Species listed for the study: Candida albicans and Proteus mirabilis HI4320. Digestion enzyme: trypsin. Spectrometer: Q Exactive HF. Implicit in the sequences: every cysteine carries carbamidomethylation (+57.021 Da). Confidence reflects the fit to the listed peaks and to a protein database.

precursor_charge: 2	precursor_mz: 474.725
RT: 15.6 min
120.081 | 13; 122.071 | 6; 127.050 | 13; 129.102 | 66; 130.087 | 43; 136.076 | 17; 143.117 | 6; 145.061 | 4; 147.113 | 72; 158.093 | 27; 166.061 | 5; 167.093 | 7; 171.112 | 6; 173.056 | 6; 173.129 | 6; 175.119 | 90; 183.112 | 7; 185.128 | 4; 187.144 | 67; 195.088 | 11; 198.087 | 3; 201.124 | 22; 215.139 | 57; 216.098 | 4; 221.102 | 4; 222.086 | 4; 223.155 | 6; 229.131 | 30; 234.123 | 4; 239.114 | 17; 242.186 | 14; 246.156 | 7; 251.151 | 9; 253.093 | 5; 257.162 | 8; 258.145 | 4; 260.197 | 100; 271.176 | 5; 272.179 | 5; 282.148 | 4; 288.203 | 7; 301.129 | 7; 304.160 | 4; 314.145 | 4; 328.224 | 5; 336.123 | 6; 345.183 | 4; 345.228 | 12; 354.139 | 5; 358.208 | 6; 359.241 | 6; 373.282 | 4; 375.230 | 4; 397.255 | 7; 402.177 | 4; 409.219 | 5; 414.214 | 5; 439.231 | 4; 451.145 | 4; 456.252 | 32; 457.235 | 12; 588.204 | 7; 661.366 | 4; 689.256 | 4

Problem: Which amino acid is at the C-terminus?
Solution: That is lysine (K).

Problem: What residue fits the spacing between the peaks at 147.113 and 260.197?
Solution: The two peaks differ by 113.084; this matches leucine or isoleucine (L/I), residue mass 113.084.

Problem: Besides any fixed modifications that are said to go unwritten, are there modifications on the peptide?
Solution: No reportable modification.

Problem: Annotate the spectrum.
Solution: 147.113 = y(1) +K | 260.197 = y(2) +I | 375.230 = y(3) +D | 239.114 = b(2) +TH | 354.139 = b(3) +D | 689.256 = b(6) +GYD | 129.102 = y(1)-H2O | 130.087 = y(1)-NH3 | 242.186 = y(2)-H2O | 221.102 = b(2)-H2O | 336.123 = b(6)-H2O++ | 451.145 = internal-DGYD | 136.076 = immonium Y

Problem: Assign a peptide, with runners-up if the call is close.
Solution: THDGYDIK, 0.99

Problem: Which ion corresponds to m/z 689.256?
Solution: m/z 689.256 is identified as b(6), representing the first 6 residues (THDGYD), charge 1+.

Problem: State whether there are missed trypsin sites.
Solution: No.